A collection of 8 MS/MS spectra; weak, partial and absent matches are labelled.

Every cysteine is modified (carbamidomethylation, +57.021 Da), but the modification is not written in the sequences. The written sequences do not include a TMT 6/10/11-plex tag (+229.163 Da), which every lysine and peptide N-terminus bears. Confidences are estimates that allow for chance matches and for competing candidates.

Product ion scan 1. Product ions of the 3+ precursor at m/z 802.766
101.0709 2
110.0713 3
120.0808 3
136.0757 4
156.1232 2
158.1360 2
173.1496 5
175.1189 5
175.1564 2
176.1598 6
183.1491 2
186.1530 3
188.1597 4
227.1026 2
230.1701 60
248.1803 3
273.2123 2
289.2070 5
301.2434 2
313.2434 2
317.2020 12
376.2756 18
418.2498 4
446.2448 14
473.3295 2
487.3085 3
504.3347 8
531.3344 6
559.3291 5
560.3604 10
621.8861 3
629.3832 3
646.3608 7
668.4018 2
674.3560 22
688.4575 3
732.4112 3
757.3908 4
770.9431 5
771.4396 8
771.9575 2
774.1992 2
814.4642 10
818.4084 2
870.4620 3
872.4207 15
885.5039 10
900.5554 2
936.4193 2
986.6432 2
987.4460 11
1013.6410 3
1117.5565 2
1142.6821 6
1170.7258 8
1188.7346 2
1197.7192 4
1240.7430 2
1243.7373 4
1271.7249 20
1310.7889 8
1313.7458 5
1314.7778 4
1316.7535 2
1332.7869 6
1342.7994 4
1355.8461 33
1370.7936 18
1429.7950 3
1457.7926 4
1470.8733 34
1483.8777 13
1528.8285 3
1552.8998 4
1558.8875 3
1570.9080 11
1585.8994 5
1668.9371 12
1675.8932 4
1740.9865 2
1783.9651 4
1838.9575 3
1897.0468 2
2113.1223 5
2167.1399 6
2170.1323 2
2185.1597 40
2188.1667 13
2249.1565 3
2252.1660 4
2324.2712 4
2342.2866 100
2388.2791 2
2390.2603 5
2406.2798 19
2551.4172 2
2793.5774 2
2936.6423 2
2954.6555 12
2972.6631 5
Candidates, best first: {"SEIDM(ox)N(deam)DIKAFYQK": 0.99}
Source protein: Annexin A1 (ANXA1, P04083); Position in protein: 304-317; Measured neutral mass: 2405.276 Da
Identified fragments: [(230.1701, "cleaved tag"), (1470.8733, "y8"), (1355.8461, "y7"), (674.3560, "b4"), (2406.2798, "parent"), (376.2756, "y1"), (872.4207, "b6-CH4SO"), (446.2448, "b2"), (1668.9371, "y10-CH4SO"), (317.2020, "b1"), (987.4460, "b7-CH4SO"), (814.4642, "y4"), (885.5039, "y5"), (504.3347, "y2"), (646.3608, "a4"), (531.3344, "a3"), (1585.8994, "y9"), (289.2070, "a1"), (559.3291, "b3"), (1457.7926, "b9-CH4SO"), (136.0757, "immonium Y"), (418.2498, "a2"), (1675.8932, "b11-CH4SO"), (757.3908, "b5-CH4SO"), (1783.9651, "y11-CH4SO"), (1528.8285, "b10-CH4SO"), (621.8861, "y6++"), (120.0808, "immonium F"), (487.3085, "y2-NH3"), (1838.9575, "b12-CH4SO"), (936.4193, "b6"), (1897.0468, "y12-CH4SO"), (101.0709, "immonium Q")]

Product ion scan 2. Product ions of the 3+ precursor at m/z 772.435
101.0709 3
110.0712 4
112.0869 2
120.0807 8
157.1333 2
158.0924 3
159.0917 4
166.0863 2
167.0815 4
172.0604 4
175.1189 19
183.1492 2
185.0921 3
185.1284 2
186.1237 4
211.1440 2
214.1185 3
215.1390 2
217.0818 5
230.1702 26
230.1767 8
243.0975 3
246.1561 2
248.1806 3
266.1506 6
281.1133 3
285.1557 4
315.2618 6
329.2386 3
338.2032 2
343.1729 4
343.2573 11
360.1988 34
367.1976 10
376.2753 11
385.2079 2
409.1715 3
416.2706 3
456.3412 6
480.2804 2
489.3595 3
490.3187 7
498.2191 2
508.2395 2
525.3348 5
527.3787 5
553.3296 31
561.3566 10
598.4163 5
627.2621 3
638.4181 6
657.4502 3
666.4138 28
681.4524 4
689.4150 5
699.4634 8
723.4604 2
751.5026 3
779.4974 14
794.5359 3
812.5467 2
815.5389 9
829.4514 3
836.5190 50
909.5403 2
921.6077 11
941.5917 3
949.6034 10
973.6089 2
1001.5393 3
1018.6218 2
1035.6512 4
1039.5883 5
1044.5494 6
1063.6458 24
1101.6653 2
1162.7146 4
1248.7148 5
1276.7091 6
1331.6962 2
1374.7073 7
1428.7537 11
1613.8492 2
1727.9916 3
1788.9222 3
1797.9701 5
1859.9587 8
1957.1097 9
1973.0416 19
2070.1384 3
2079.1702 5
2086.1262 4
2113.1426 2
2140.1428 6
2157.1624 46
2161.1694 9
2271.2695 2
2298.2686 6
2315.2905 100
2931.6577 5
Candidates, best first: no reliable match
Measured neutral mass: 2314.283 Da

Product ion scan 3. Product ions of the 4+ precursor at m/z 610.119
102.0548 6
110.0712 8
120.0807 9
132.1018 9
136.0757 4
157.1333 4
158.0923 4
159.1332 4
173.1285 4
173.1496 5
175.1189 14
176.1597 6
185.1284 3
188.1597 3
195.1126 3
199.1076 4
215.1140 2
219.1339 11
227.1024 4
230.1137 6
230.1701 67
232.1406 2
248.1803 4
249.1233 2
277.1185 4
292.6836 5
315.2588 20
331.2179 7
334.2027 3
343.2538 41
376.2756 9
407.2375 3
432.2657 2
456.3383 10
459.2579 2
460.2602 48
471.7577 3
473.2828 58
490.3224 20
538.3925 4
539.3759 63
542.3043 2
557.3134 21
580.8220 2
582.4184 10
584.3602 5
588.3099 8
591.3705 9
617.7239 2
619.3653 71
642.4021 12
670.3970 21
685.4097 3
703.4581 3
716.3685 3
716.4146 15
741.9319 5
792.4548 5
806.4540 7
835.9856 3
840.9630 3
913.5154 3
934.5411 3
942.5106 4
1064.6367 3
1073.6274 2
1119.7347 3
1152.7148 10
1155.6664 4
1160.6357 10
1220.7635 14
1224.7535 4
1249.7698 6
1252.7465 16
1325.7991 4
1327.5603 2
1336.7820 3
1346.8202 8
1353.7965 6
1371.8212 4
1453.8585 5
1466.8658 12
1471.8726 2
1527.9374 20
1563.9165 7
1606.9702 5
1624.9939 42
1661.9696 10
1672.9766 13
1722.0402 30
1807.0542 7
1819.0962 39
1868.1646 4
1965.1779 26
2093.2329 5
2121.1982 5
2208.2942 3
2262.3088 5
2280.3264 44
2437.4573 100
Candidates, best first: {"IFEPPPPKKQN(deam)GAIGR": 0.99}
Source protein: ATP-dependent RNA helicase DHX15 (DHX15, O43143); Position in protein: 400-415; Measured neutral mass: 2436.447 Da
Identified fragments: [(2437.4573, "parent"), (619.3653, "b3"), (230.1701, "cleaved tag"), (473.2828, "y5"), (1624.9939, "y11"), (343.2538, "b1"), (1819.0962, "y13"), (1722.0402, "y12"), (1965.1779, "b11"), (315.2588, "a1"), (490.3224, "b2"), (1527.9374, "y10"), (716.4146, "b4"), (175.1189, "y1"), (1152.7148, "internal-PPKKQN(deam)"), (120.0807, "immonium F"), (591.3705, "a3"), (1346.8202, "b8-H2O"), (588.3099, "y6"), (102.0548, "immonium E"), (2093.2329, "b13"), (158.0923, "y1-NH3"), (716.3685, "y7"), (232.1406, "y2"), (215.1140, "y2-NH3"), (1073.6274, "y8")]

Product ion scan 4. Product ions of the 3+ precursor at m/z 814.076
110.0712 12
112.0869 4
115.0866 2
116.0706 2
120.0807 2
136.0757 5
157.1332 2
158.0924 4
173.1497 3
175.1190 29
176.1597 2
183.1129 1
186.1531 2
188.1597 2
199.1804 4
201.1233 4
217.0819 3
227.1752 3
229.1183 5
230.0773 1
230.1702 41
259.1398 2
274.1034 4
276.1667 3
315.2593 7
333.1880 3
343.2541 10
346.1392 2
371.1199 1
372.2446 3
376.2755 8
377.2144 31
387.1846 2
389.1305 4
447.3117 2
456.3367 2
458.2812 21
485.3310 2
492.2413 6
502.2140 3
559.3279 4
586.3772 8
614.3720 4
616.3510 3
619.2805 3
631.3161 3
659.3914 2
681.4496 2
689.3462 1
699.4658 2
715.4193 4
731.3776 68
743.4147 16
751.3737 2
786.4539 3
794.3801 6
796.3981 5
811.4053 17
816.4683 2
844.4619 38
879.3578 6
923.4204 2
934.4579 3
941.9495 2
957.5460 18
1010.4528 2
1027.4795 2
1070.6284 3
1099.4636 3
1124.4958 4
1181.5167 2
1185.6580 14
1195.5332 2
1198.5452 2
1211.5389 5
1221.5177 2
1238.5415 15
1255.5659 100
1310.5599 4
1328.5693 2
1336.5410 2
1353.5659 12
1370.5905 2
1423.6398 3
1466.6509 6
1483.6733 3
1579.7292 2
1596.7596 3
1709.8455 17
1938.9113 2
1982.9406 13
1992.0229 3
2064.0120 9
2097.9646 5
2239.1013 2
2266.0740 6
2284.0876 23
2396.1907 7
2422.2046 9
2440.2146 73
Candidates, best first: {"LDTGDIIIDGGNSEYRDTTR": 0.99}
Source protein: 6-phosphogluconate dehydrogenase, decarboxylating (PGD, P52209); Position in protein: 92-111; Measured neutral mass: 2439.206 Da
Identified fragments: [(1255.5659, "y11"), (2440.2146, "parent"), (731.3776, "b5"), (230.1702, "cleaved tag"), (844.4619, "b6"), (377.2144, "y3"), (175.1190, "y1"), (458.2812, "b2"), (957.5460, "b7"), (1709.8455, "y15"), (811.4053, "y6"), (1238.5415, "y11-NH3"), (1185.6580, "b9"), (1982.9406, "y18"), (1353.5659, "y12-NH3"), (343.2541, "b1"), (2064.0120, "b17"), (315.2593, "a1"), (492.2413, "y4"), (1466.6509, "y13-NH3"), (794.3801, "y6-NH3"), (136.0757, "immonium Y"), (229.1183, "internal-DI"), (2097.9646, "y19"), (274.1034, "internal-DTG"), (112.0869, "immonium R-NH3"), (559.3279, "b3"), (201.1233, "internal-DI-CO"), (389.1305, "internal-DTGD"), (158.0924, "y1-NH3"), (199.1804, "internal-II-CO"), (1124.4958, "y9-NH3"), (616.3510, "b4"), (276.1667, "y2"), (619.2805, "y11-H2O++"), (1596.7596, "y14"), (1070.6284, "b8"), (217.0819, "internal-DT"), (227.1752, "internal-II"), (631.3161, "y5-NH3"), (1483.6733, "y13"), (1010.4528, "y8-NH3"), (1370.5905, "y12"), (1579.7292, "y14-NH3"), (923.4204, "y7-NH3"), (1198.5452, "y10"), (1027.4795, "y8"), (259.1398, "y2-NH3"), (1181.5167, "y10-NH3"), (387.1846, "internal-TGDI"), (816.4683, "a6"), (230.0773, "internal-DGG")]

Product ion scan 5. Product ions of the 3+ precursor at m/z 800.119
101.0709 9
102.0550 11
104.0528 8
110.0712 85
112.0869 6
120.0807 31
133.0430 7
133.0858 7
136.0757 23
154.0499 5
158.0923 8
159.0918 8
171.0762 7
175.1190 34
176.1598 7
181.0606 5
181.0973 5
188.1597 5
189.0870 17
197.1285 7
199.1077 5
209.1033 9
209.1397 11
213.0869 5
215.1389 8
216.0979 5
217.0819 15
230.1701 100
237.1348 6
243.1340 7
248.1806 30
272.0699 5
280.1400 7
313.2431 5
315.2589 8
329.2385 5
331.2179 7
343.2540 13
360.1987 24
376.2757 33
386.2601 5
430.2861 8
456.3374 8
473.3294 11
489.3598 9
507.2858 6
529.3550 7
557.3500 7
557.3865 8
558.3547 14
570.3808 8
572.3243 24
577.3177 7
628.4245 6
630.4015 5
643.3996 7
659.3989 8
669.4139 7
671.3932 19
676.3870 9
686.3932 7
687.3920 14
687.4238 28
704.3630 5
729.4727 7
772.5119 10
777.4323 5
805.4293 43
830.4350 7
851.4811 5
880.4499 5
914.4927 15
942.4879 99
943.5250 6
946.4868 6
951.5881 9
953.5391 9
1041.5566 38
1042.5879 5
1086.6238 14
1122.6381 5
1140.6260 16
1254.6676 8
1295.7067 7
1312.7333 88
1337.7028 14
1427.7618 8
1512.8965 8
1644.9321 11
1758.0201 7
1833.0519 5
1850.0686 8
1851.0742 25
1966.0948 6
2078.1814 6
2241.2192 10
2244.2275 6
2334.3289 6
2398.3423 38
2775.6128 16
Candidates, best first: {"ILTATIEN(deam)NRVILEIDNAR": 0.99}
Source protein: Keratin, type I cytoskeletal 13 (KRT13, P13646); Position in protein: 166-184; Measured neutral mass: 2397.335 Da
Identified fragments: [(230.1701, "cleaved tag"), (1312.7333, "y11"), (2398.3423, "parent"), (175.1190, "y1"), (360.1987, "y3"), (1086.6238, "b8"), (343.2540, "b1"), (102.0550, "immonium E"), (315.2589, "a1"), (557.3865, "b3"), (1427.7618, "y12"), (456.3374, "b2"), (158.0923, "y1-NH3"), (830.4350, "y7"), (729.4727, "b5"), (1295.7067, "y11-NH3"), (943.5250, "y8"), (112.0869, "immonium R-NH3"), (628.4245, "b4"), (1042.5879, "y9")]

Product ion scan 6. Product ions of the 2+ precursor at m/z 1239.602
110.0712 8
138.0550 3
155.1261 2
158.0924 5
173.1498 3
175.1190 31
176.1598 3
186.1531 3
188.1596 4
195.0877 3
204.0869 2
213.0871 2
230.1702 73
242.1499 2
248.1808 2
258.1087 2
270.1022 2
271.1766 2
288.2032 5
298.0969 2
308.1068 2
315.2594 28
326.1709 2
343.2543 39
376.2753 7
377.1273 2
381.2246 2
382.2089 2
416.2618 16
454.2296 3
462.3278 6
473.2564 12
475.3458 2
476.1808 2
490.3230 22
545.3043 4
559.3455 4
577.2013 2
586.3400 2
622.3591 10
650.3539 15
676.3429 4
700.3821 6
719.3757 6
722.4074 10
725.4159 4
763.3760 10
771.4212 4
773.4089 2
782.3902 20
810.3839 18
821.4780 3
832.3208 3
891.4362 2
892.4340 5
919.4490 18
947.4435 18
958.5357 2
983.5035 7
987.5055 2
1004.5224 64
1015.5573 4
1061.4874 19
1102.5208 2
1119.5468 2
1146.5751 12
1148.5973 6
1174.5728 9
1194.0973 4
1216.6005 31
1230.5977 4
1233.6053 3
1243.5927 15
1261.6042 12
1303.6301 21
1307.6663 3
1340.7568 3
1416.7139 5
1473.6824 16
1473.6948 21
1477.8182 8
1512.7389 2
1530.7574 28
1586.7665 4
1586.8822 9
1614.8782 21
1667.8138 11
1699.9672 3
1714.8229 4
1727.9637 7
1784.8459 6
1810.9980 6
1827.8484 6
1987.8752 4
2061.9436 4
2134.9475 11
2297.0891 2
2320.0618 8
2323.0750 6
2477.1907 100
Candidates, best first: {"IFCCHGGLSPDLQSMEQIR as its M+1 isotope": 0.99}
Measured neutral mass: 2477.189 Da (M+1 peak)
Identified fragments: [(2477.1907, "parent"), (230.1702, "cleaved tag"), (1004.5224, "y8"), (343.2543, "b1"), (175.1190, "y1"), (1216.6005, "y10"), (315.2594, "a1"), (1530.7574, "y14"), (490.3230, "b2"), (1303.6301, "y11"), (782.3902, "a4"), (1061.4874, "b7"), (947.4435, "b5"), (919.4490, "a5"), (810.3839, "b4"), (416.2618, "y3"), (1473.6824, "b11"), (650.3539, "b3"), (1243.5927, "b9-H2O"), (1261.6042, "b9"), (1146.5751, "a8"), (1667.8138, "y15"), (2134.9475, "y18"), (622.3591, "a3"), (763.3760, "y6"), (1174.5728, "b8"), (110.0712, "immonium H"), (462.3278, "a2"), (1827.8484, "y16"), (1784.8459, "b14-NH3"), (158.0924, "y1-NH3"), (1416.7139, "y12"), (892.4340, "b14-H2O++"), (288.2032, "y2"), (1714.8229, "b13"), (676.3429, "y5"), (1586.7665, "b12"), (1230.5977, "parent-NH3++"), (2061.9436, "b16"), (1987.8752, "y17"), (545.3043, "y4"), (195.0877, "internal-HG"), (454.2296, "internal-PDLQ"), (1233.6053, "a9"), (891.4362, "y7"), (242.1499, "internal-LQ"), (213.0871, "internal-PD"), (298.0969, "internal-CH"), (1512.7389, "y14-H2O"), (271.1766, "y2-NH3"), (258.1087, "internal-EQ"), (1119.5468, "y9"), (1102.5208, "y9-NH3"), (270.1022, "internal-CH-CO"), (308.1068, "internal-FC"), (326.1709, "internal-PDL"), (476.1808, "internal-QSME")]

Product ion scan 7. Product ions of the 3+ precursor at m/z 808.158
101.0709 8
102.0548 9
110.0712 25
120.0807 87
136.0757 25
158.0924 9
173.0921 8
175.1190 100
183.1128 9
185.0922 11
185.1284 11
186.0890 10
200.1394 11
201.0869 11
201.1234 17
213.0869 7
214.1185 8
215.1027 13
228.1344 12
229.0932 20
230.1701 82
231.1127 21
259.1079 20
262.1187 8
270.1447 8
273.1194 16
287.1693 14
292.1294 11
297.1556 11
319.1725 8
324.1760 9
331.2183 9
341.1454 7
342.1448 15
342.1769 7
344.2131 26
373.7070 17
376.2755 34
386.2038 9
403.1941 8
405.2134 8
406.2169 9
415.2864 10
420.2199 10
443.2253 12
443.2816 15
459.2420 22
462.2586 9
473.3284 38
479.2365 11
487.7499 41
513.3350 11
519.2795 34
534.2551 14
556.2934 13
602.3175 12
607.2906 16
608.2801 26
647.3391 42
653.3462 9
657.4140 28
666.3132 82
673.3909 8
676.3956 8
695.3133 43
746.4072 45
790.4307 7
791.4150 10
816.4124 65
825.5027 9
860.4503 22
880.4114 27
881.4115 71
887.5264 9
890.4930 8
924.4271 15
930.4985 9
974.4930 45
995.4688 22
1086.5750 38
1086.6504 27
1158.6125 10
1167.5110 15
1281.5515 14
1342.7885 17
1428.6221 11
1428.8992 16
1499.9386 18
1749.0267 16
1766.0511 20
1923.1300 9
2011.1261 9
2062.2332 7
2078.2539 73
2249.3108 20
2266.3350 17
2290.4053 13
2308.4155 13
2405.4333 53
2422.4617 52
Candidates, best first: {"NVTLPAVFKAPIRPDIVN": 0.75}
Measured neutral mass: 2421.452 Da
Identified fragments: [(120.0807, "immonium F"), (230.1701, "cleaved tag"), (2078.2539, "b15"), (2422.4617, "parent"), (657.4140, "b4"), (344.2131, "b1"), (1766.0511, "y14"), (1499.9386, "b10"), (1428.8992, "b9"), (1749.0267, "y14-NH3"), (443.2816, "b2"), (215.1027, "y2-NH3"), (2290.4053, "b17"), (415.2864, "a2"), (825.5027, "b6"), (214.1185, "y2-H2O"), (2062.2332, "y17-NH3")]

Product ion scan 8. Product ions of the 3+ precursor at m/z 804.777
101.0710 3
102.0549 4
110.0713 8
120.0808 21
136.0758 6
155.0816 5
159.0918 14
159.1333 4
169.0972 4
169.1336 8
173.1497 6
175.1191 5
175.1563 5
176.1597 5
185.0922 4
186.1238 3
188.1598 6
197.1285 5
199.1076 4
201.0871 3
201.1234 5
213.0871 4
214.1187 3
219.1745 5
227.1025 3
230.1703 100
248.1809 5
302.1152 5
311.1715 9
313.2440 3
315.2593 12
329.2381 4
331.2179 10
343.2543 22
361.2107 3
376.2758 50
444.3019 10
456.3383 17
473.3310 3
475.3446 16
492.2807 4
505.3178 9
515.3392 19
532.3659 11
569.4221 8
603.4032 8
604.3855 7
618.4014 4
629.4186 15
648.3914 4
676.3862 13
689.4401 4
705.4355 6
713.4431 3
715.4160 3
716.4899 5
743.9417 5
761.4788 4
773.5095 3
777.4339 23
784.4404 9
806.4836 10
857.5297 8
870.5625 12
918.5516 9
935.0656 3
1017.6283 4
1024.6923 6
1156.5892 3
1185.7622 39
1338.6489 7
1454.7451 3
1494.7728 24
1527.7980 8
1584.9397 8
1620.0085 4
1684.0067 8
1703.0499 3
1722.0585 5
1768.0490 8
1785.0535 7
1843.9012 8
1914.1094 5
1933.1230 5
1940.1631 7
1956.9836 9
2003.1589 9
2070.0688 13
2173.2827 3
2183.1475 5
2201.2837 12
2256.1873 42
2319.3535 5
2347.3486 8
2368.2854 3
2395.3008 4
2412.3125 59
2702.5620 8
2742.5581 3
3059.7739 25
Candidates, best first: unidentified
Measured neutral mass: 2411.309 Da

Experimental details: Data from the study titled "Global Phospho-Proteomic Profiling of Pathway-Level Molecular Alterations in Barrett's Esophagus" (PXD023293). Organism(s): Homo sapiens. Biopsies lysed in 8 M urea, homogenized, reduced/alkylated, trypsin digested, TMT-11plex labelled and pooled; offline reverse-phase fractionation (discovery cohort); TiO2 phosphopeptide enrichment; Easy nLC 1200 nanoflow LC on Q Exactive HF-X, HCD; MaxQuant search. The peptides come from proteins digested with trypsin. Which instrument? Q Exactive HF-X. Fragment peaks have been charge-reduced to 1+ wherever their charge could be determined.